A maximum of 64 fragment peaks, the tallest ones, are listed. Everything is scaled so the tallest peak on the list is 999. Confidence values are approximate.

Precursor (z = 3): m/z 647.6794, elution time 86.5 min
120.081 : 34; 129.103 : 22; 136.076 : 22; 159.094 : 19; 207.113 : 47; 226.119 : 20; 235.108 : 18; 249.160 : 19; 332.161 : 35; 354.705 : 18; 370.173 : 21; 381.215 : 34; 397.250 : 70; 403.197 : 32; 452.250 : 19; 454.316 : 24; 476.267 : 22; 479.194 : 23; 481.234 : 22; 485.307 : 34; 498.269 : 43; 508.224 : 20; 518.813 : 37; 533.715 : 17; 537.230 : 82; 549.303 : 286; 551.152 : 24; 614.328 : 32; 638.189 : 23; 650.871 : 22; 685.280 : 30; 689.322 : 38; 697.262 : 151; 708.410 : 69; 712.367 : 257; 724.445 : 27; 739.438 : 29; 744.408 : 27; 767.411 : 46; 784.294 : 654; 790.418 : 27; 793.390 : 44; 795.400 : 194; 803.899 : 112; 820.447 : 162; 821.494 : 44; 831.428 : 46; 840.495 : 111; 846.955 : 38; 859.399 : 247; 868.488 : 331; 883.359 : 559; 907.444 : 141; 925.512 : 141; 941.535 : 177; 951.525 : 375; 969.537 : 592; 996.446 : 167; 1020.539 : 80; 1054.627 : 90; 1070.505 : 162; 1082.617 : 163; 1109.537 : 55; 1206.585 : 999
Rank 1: IAIRPTSETIM(ox)YPAYAK
Confidence in the match: secure
Elemental formula: C88H141N21O26S | Monoisotopic mass: 1940.0077 Da | Explained intensity: 41% | Measured neutral mass: 1940.016 Da | Stretches of unproven order: I1-R4, P5-S7, Y15-K17
Annotated peaks: 129.103 = y1-18 | 136.076 = imm(Y) | 332.161 = int YPA | 381.215 = y3 | 403.197 = int PAYA | 452.250 = y4 | 454.316 = b4 | 476.267 = b9-18^2 | 479.194 = int M(ox)YPA | 549.303 = y5 | 712.367 = y6 | 739.438 = b7 | 795.400 = y7-64 | 840.495 = a8 | 859.399 = y7 | 868.488 = b8 | 941.535 = a9 | 951.525 = b9-18 | 969.537 = b9 | 1054.627 = a10 | 1082.617 = b10

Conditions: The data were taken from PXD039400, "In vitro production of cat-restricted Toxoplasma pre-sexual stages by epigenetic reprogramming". Species in the dataset: Homo sapiens and Toxoplasma gondii RH. Sample conditions: strain: RH AP2XII-1 mAID / AP2XI-2 mAID; material: infected human foreskin fibroblast cells; genotype: AP2XII-1 and AP2XI-2 conditional double knockdown (auxin-inducible degron); treatment: indole-3-acetic acid (AP2 depletion); time: 48 h; medium: DMEM with 10% fetal bovine serum. The protease used was trypsin. Data were collected on Q Exactive HF.